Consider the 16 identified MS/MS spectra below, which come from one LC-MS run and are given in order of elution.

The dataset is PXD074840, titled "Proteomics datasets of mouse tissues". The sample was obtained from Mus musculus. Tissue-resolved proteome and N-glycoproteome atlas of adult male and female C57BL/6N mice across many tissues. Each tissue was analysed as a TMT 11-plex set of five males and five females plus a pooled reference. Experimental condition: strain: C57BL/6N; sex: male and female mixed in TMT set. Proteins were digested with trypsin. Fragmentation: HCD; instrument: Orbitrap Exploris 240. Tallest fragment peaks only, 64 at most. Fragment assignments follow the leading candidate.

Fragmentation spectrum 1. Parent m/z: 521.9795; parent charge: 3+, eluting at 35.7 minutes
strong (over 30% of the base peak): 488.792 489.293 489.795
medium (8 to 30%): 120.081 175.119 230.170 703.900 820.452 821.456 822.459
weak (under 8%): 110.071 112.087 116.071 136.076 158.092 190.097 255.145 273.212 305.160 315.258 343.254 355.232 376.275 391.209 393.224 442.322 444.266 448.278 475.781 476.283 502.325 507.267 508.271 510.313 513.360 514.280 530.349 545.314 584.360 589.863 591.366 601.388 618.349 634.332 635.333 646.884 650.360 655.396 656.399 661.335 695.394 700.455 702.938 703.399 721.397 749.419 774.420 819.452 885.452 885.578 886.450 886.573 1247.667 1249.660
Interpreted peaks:
immonium R-NH3: 112.087
immonium Y: 136.076
y1-NH3: 158.092
y1: 175.119
intact tag: 230.170
y2-NH3: 255.145
y6++: 510.313
b3: 545.314
b6++: 589.863
y8++: 618.349
b7++: 646.884
b5: 821.456
Top hit: (tmt)-VSELYK(tmt)NPR
Confidence: probable, 90%
Calculated monoisotopic mass: 1562.9186 Da
Bond coverage: 6 of 8
Stretches of unproven order: S2-E3, L4-Y5

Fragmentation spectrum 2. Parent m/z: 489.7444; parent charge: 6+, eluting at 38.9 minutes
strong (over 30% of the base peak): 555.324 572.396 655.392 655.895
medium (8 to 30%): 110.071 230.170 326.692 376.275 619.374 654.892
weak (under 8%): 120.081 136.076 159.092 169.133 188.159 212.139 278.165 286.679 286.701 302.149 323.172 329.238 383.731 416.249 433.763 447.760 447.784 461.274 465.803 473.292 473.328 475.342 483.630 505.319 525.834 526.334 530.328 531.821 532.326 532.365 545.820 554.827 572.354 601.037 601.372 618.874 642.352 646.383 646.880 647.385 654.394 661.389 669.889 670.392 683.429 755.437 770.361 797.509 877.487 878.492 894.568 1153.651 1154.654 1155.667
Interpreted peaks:
immonium H: 110.071
immonium F: 120.081
immonium W: 159.092
intact tag: 230.170
y1: 376.275
y2: 475.342
y3: 532.365
b3: 642.352
y4: 647.385
b4: 755.437
b11++: 770.361
Top hit: (tmt)-QFHLHWGSSDDHGSEHTVDGVK(tmt)
Confidence: probable, 90%
Calculated monoisotopic mass: 2932.4258 Da
Bond coverage: 7 of 21
Stretches of unproven order: Q1-H3, H5-D11, H12-V18

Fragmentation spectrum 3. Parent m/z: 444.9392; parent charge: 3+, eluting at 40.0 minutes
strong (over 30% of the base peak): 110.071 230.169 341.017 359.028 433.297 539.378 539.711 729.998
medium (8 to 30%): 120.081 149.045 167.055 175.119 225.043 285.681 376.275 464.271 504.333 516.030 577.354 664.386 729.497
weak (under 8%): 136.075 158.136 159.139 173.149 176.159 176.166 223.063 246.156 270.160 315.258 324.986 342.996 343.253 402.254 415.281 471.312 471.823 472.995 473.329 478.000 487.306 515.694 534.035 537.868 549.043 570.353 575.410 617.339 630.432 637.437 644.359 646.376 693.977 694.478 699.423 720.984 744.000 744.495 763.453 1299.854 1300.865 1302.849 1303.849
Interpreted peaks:
immonium H: 110.071
immonium F: 120.081
intact tag: 230.169
y3++: 285.681
y1: 376.275
y2: 433.297
b2: 464.271
y3: 570.353
b3: 577.354
b4-H2O: 646.376
b4: 664.386
b5: 763.453
Top hit: (tmt)-SFLSVHGK(tmt)
Confidence: confident, 99%
Calculated monoisotopic mass: 1331.7967 Da
Bond coverage: 6 of 7
Stretches of unproven order: S1-F2

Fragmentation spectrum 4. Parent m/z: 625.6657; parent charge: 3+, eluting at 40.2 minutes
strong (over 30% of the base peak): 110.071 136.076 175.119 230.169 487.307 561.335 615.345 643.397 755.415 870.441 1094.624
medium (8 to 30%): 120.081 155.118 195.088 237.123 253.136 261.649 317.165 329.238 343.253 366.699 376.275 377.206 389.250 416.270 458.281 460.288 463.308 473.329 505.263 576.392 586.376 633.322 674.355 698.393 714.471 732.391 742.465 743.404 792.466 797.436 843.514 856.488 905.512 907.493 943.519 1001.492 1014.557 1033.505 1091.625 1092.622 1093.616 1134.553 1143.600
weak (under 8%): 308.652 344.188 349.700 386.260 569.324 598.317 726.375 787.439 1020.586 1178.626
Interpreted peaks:
y1: 175.119
intact tag: 230.169
b1: 377.206
y3: 389.250
b2: 505.263
b3-CH4SO: 569.324
y5-NH3: 598.317
y5: 615.345
b3: 633.322
y6-NH3: 726.375
b4: 732.391
y6: 743.404
b5-CH4SO: 797.436
y7: 856.488
y8: 943.519
b7-H2O: 1001.492
y9: 1014.557
y10: 1143.600
Top hit: (tmt)-M(ox)QQVEASLQPETLR
Confidence: confident, 99%
Calculated monoisotopic mass: 1873.9771 Da
Bond coverage: 11 of 13
Stretches of unproven order: P10-E11, T12-L13

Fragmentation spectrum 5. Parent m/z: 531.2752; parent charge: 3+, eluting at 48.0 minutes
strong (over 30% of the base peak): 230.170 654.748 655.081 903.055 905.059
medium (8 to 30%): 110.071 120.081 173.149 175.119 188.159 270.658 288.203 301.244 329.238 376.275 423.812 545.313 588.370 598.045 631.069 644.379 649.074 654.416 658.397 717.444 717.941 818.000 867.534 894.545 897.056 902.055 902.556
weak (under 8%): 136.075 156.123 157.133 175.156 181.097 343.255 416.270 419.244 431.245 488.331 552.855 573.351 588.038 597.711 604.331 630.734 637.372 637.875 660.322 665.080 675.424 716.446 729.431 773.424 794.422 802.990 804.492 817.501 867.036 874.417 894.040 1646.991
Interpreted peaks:
immonium H: 110.071
immonium F: 120.081
y1: 175.119
intact tag: 230.170
y3: 419.244
b2: 431.245
y6: 794.422
Top hit: (tmt)-NSHTEFLDIMR
Confidence: probable, 90%
Calculated monoisotopic mass: 1590.8027 Da
Bond coverage: 4 of 10
Stretches of unproven order: N1-S2, H3-E5, F6-D8, I9-M10

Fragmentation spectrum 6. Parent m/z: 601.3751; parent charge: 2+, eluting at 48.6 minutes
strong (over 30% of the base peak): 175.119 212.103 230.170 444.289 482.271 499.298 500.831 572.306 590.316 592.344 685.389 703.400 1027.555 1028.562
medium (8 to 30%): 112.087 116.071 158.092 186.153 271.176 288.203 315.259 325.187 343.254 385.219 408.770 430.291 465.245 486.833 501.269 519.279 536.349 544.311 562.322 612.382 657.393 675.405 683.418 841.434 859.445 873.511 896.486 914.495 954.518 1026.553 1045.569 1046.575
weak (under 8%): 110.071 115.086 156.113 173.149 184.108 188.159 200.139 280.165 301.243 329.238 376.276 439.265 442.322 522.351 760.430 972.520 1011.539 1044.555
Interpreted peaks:
immonium R-NH3: 112.087
y1-NH3: 158.092
y1: 175.119
intact tag: 230.170
a1: 301.243
b1: 329.238
b2: 442.322
y8: 760.430
y9: 873.511
Top hit: (tmt)-VLVSLSAAGR
Confidence: probable, 90%
Calculated monoisotopic mass: 1200.7393 Da
Bond coverage: 3 of 9
Stretches of unproven order: V3-G9

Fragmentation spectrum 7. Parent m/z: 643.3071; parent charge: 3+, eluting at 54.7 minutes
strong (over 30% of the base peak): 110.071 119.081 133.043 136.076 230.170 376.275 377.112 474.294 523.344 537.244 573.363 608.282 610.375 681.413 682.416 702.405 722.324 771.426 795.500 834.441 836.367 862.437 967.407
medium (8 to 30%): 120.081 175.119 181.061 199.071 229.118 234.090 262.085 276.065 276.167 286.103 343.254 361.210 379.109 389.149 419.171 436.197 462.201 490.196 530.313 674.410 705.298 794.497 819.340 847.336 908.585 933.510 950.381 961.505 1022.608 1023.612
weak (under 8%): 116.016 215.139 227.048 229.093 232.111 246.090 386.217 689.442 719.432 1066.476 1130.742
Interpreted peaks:
immonium C(cam): 133.043
y1: 175.119
intact tag: 230.170
y2: 276.167
b1: 361.210
internal-VEC(cam): 389.149
y3-NH3: 419.171
y3: 436.197
b2: 474.294
y4: 537.244
b3: 573.363
y5: 608.282
a4: 674.410
b4: 702.405
y6-NH3: 705.298
y6: 722.324
y7-NH3: 819.340
a5: 834.441
y7: 836.367
b5: 862.437
a6: 933.510
y8-NH3: 950.381
b6: 961.505
y8: 967.407
y9: 1066.476
Top hit: (tmt)-MIVEC(cam)VMNNATC(cam)TR
Confidence: confident, 99%
Calculated monoisotopic mass: 1926.8987 Da
Bond coverage: 13 of 13
Stretches of unproven order: none

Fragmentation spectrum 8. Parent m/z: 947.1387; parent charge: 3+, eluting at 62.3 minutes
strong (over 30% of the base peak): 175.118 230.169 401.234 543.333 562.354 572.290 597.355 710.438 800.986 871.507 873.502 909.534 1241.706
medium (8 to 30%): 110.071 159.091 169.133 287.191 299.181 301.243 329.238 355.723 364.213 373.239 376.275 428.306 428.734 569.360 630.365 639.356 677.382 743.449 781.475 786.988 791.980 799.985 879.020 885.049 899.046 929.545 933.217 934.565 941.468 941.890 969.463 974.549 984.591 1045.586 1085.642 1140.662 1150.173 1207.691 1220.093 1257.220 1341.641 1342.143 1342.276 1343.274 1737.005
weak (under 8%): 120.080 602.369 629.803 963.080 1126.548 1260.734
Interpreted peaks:
immonium W: 159.091
y1: 175.118
intact tag: 230.169
b1: 287.191
y6++: 364.213
a2: 373.239
b2: 401.234
y7++: 428.734
a4: 569.360
y10++: 572.290
b4: 597.355
y11++: 629.803
y5-NH3: 639.356
b5: 710.438
b6: 781.475
b7: 909.534
prec-NH3+++: 941.468
y10-NH3: 1126.548
y21++: 1220.093
Top hit: (tmt)-GNPVIAQWEEVEDASEEAPLRDR
Confidence: confident, 99%
Calculated monoisotopic mass: 2838.3987 Da
Bond coverage: 11 of 22
Stretches of unproven order: P3-V4, W8-E12, A14-E16, A18-D22
Further peaks fit a co-eluting peptide: (tmt)-VVDSLQLTGTK(tmt)PVATPVDWK(tmt), charge 3, m/z 947.89; its peaks: y1 376.275, b2 428.306, b3 543.333, y2 562.354, b4 630.365, y3 677.382, b5 743.449, b6 871.507, y5 873.502, y6 974.549, b7 984.591, y7 1045.586, b8 1085.642, y9 1241.706

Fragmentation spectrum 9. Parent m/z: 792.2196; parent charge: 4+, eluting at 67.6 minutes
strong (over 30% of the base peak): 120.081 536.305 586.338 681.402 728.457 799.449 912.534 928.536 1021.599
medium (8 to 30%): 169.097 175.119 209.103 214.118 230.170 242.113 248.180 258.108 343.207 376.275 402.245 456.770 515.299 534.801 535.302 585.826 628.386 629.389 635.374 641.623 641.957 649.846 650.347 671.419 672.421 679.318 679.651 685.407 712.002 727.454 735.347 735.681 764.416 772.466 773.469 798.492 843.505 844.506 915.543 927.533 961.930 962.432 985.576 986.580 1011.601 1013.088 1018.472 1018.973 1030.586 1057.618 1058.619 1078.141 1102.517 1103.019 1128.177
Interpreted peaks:
immonium F: 120.081
intact tag: 230.170
internal-GEA: 258.108
y1: 376.275
b3: 515.299
b4: 586.338
y13+++: 681.402
b5: 685.407
y9-NH3++: 798.492
b6: 799.449
b7: 912.534
b8: 1011.601
y13-NH3++: 1013.088
y13++: 1021.599
y14++: 1078.141
Top hit: (tmt)-VGEAVNLVIPFQGK(tmt)PRPELTWK(tmt)
Confidence: probable, 90%
Calculated monoisotopic mass: 3164.8683 Da
Bond coverage: 8 of 21
Stretches of unproven order: V1-E3, P10-W21
Further peaks fit a co-eluting peptide: (tmt)-AVLDVAETGTEAAAATGVIGGIR, charge 3, m/z 791.10; its peaks: y1 175.119, y4 402.245, b4 628.386, y7 671.419, b5 727.454, y8 772.466, y9 843.505, b7 927.533, y11 985.576

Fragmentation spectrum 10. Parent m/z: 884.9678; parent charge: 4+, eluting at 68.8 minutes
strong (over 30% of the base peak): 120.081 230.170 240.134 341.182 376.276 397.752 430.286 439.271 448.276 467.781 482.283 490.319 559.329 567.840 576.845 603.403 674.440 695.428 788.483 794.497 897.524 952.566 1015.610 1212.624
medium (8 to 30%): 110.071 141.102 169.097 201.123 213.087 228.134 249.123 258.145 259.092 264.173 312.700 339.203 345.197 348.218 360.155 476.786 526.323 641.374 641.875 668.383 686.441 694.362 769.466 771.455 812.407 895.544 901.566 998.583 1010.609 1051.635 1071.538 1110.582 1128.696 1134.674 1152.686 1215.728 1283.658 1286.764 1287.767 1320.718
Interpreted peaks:
immonium H: 110.071
immonium F: 120.081
intact tag: 230.170
internal-PAA: 240.134
internal-AVS: 258.145
internal-PLQ: 339.203
internal-VSGP: 341.182
internal-PDF: 360.155
b2: 430.286
y4: 482.283
b3: 559.329
y6: 694.362
b5: 769.466
b6: 897.524
b7: 1010.609
y11: 1212.624
y12: 1283.658
Top hit: (tmt)-SLEPLQLPDFPAAVSGPSAFAPGHNIPDHGLR
Confidence: probable, 90%
Calculated monoisotopic mass: 3535.8415 Da
Bond coverage: 9 of 31
Stretches of unproven order: S1-L2, P4-L5, P8-F20, P22-I26, P27-D28, H29-R32

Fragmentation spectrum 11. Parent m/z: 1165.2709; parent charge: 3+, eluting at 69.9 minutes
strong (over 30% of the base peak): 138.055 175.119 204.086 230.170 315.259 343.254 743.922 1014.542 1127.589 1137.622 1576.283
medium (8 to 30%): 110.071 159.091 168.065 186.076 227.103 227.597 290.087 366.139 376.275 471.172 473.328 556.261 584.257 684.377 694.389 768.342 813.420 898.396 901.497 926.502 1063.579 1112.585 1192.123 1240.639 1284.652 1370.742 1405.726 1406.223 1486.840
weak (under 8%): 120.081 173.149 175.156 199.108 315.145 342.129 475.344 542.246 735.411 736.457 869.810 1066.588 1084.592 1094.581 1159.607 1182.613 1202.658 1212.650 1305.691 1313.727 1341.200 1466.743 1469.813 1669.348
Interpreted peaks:
immonium F: 120.081
immonium W: 159.091
y1: 175.119
internal-PE-CO: 199.108
internal-PE: 227.103
intact tag: 230.170
internal-WQ: 315.145
a1: 315.259
internal-PED: 342.129
b1: 343.254
internal-PEDE: 471.172
internal-PESLD: 542.246
internal-PEDEI: 584.257
b4: 684.377
y12++: 694.389
y13-NH3++: 735.411
y13++: 743.922
b5: 813.420
y16++: 901.497
b6: 926.502
y18++: 1014.542
y9: 1063.579
a7: 1084.592
b7-H2O: 1094.581
b7: 1112.585
y20++: 1127.589
prec-NH3+++: 1159.607
y21-H2O++: 1182.613
y10-NH3: 1202.658
a8: 1212.650
b8: 1240.639
y22++: 1284.652
y23++: 1341.200
y12-NH3: 1370.742
y24++: 1405.726
b23-H2O++: 1406.223
b10: 1466.743
y13-NH3: 1469.813
y13: 1486.840
y27++: 1576.283
Top hit: (tmt)-IPEDEIWQPEPESLDVPARPITSTFLER
Confidence: probable, 90%
Calculated monoisotopic mass: 3492.7980 Da
Bond coverage: 12 of 27
Stretches of unproven order: P2-D4, P9-E10, P11-E12, S13-D15, P17-R19, P20-E27

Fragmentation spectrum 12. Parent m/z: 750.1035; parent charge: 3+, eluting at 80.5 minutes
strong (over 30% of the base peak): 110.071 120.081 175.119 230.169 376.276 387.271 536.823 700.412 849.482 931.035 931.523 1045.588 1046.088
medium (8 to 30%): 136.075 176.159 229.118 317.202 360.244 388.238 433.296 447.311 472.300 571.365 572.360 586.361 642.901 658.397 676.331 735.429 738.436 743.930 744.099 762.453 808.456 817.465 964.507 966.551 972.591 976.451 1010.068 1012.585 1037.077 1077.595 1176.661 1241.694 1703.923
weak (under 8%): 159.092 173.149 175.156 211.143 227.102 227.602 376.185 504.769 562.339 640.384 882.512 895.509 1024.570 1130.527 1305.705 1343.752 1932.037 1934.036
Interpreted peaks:
immonium F: 120.081
y1: 175.119
internal-EV: 229.118
intact tag: 230.169
b1: 317.202
a2: 360.244
internal-FLD: 376.185
y3: 387.271
b2: 388.238
b5++: 472.300
b6++: 536.823
b7++: 586.361
b8++: 642.901
b9++: 700.412
b10++: 743.930
prec-H2O+++: 744.099
y6: 762.453
b11-H2O++: 808.456
b11++: 817.465
y7: 849.482
y13++: 882.512
y14++: 931.035
b13++: 931.523
y8: 964.507
y15++: 966.551
y9: 1077.595
y10: 1176.661
y11: 1305.705
Top hit: (tmt)-SAPTK(tmt)EVLDSFLDLVR
Confidence: confident, 99%
Calculated monoisotopic mass: 2247.2880 Da
Bond coverage: 12 of 15
Stretches of unproven order: T4-K5, L12-D13, L14-V15

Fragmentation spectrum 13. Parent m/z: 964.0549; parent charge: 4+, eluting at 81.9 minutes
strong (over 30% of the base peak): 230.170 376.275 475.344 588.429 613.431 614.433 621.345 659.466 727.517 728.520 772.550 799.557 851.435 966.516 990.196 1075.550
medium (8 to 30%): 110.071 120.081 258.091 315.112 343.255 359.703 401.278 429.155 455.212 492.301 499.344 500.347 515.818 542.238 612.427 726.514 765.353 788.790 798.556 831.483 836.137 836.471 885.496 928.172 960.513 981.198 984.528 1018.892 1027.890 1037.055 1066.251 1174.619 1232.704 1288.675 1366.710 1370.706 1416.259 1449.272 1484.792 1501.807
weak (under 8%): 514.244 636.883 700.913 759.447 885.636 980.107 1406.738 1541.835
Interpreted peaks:
immonium F: 120.081
intact tag: 230.170
b1: 343.255
y1: 376.275
y2: 475.344
b5++: 515.818
y3: 588.429
b7++: 636.883
y4: 659.466
b8++: 700.913
y5: 772.550
b17+++: 836.137
b17+++ isotope: 836.471
y6: 885.636
b19+++: 928.172
b20+++: 966.516
b21+++: 990.196
b22+++: 1027.890
b20++: 1449.272
b21++: 1484.792
Top hit: (tmt)-ISQK(tmt)DIEQSIK(tmt)SETSGSFEDALLAIVK(tmt)
Confidence: confident, 99%
Calculated monoisotopic mass: 3852.1907 Da
Bond coverage: 13 of 26
Stretches of unproven order: S2-D5, I6-E7, S9-S17, F18-E19

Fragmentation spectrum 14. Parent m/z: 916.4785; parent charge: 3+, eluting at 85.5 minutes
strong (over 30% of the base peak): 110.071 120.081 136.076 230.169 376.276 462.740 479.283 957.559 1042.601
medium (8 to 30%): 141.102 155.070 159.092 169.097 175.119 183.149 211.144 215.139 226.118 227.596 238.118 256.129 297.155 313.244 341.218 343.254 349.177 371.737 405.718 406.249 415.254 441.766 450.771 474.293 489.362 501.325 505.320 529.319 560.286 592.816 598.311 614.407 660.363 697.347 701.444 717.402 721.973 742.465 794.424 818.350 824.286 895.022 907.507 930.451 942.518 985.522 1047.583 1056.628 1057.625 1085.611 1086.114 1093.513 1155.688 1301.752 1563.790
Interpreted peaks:
immonium H: 110.071
immonium F: 120.081
y1: 175.119
intact tag: 230.169
b4++: 349.177
b5++: 405.718
b6++: 462.740
b3: 560.286
b8++: 592.816
b4: 697.347
y9: 1047.583
y14: 1563.790
Top hit: (tmt)-DSQHLNFLTSEQALADFAELIR
Confidence: probable, 90%
Calculated monoisotopic mass: 2746.4129 Da
Bond coverage: 7 of 21
Stretches of unproven order: D1-Q3, F7-L8, T9-A13, L14-I21

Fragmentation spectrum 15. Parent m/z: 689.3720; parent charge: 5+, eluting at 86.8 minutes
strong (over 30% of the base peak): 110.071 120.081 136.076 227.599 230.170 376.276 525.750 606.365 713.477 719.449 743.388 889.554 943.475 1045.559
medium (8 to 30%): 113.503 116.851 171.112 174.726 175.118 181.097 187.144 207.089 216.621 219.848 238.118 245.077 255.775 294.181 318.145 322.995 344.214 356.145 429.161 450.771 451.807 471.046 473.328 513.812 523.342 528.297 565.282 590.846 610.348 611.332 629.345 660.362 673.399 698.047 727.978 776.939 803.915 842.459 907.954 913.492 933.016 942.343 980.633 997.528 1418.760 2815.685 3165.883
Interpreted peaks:
immonium H: 110.071
intact tag: 230.170
b1: 344.214
internal-EPE: 356.145
y1: 376.276
y7++: 513.812
b3: 528.297
y3: 606.365
b4-H2O: 611.332
b4: 629.345
y4: 719.449
b5: 743.388
y6: 889.554
b7: 913.492
y16++: 1045.559
Top hit: (tmt)-NPSTNLGPTLEPEEVVEHLMHGILTEK(tmt)
Confidence: probable, 90%
Calculated monoisotopic mass: 3441.8220 Da
Bond coverage: 11 of 26
Stretches of unproven order: P2-S3, L6-G7, P8-E11, P12-M20, G22-I23, T25-E26

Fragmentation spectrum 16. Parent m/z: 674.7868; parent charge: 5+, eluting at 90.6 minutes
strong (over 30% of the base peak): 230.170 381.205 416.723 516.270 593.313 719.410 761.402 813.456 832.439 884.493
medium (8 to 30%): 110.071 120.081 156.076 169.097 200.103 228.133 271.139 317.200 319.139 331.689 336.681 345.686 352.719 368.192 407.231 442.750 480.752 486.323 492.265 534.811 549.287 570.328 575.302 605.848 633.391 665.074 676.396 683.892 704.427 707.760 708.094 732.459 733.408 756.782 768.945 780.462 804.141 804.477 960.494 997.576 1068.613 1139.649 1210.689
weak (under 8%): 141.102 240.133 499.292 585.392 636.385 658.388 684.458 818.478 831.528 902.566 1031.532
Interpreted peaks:
immonium H: 110.071
immonium F: 120.081
internal-PA-CO: 141.102
y1: 156.076
internal-PA: 169.097
internal-AQ: 200.103
internal-VAG: 228.133
intact tag: 230.170
internal-PAA: 240.133
internal-AAQ: 271.139
a1: 317.200
y2: 319.139
internal-PAAQ: 368.192
y4++: 407.231
y5++: 442.750
internal-QK(tmt): 486.323
b2: 492.265
y6++: 499.292
y7++: 534.811
y8++: 570.328
b3-H2O: 575.302
internal-QK(tmt)V: 585.392
b3: 593.313
y9++: 605.848
internal-FQK(tmt): 633.391
y3-H2O: 658.388
y15+++: 665.074
y3: 676.396
y11++: 683.892
internal-QK(tmt)VV: 684.458
internal-AFQK(tmt): 704.427
y16+++: 707.760
y16+++ isotope: 708.094
y12++: 719.410
internal-FQK(tmt)V: 732.459
a5: 733.408
y17+++: 756.782
b5: 761.402
y13++: 768.945
y18+++: 780.462
y19+++: 804.141
y19+++ isotope: 804.477
y4: 813.456
y14++: 818.478
b6: 832.439
y5: 884.493
b7: 960.494
y6: 997.576
b8: 1031.532
y7: 1068.613
y8: 1139.649
y9: 1210.689
Top hit: (tmt)-DFTPAAQAAFQK(tmt)VVAGVAAALAHK(tmt)YH
Confidence: confident, 99%
Calculated monoisotopic mass: 3368.8966 Da
Bond coverage: 22 of 25
Stretches of unproven order: D1-F2, P4-A5, G16-V17